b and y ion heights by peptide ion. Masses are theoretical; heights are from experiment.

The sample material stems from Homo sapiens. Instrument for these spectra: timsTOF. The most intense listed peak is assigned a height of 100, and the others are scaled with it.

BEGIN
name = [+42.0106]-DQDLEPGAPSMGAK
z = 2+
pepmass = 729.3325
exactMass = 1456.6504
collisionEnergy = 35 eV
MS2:
815.408   100 "y9"
514.214   53 "b4"
643.257   47 "b5"
590.297   45 "y6"
1172.562   43 "y12"
944.451   41 "y10"
1057.535   26 "y11"
661.334   26 "y7"
401.130   25 "b3"
406.212   25 "y4"
1240.515   25 "b12"
718.355   23 "y8"
286.103   19 "b2"
493.244   14 "y5"
END

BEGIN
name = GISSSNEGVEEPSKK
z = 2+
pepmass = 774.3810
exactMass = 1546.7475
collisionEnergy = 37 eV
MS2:
459.293   100 "y4"
588.335   66 "y5"
546.252   63 "b6"
717.378   59 "y6"
816.446   58 "y7"
1203.585   58 "y11"
1377.649   44 "y13"
1002.510   39 "y9"
873.468   38 "y8"
960.427   31 "b10"
675.294   27 "b7"
END

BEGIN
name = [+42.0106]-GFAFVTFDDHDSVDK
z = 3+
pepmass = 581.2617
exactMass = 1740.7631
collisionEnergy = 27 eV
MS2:
262.140   100 "y2"
589.752   74 "y10^2"
639.286   69 "y11^2"
712.820   62 "y12^2"
748.339   62 "y13^2"
1178.496   57 "y10"
590.259   55 "b10^2"
448.240   43 "y4"
563.267   40 "y5"
1077.448   39 "y9"
1277.564   29 "y11"
700.326   28 "y6"
930.380   26 "y8"
1179.510   19 "b10"
815.353   17 "y7"
END

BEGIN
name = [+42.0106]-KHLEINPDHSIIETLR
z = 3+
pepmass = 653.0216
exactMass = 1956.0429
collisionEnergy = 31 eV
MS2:
825.446   100 "y14^2"
484.780   98 "y8^2"
437.743   91 "b7^2"
663.844   83 "b11^2"
590.820   76 "y10^2"
720.386   74 "b12^2"
563.786   65 "b9^2"
1294.675   63 "y11"
893.976   56 "y15^2"
768.904   49 "y13^2"
389.251   46 "y3"
744.461   46 "y6"
777.425   46 "b6"
518.293   45 "y4"
835.431   45 "b14^2"
663.382   44 "b5"
647.841   44 "y11^2"
308.172   39 "b2"
550.298   36 "b4"
607.302   35 "b10^2"
989.505   35 "b8"
968.552   31 "y8"
1180.632   28 "y10"
631.377   27 "y5"
831.493   27 "y7"
495.256   25 "b8^2"
1083.579   19 "y9"
784.907   18 "b13^2"
END

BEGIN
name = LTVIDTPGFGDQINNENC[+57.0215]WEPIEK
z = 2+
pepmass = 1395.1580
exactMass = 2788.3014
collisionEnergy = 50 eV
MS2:
961.445   100 "y7"
276.155   99 "y2"
486.292   98 "y4"
944.509   90 "b9"
1432.616   72 "y11"
1673.759   48 "y13"
1001.530   41 "b10"
1318.573   37 "y10"
1075.488   27 "y8"
1116.557   27 "b11"
1204.530   27 "y9"
END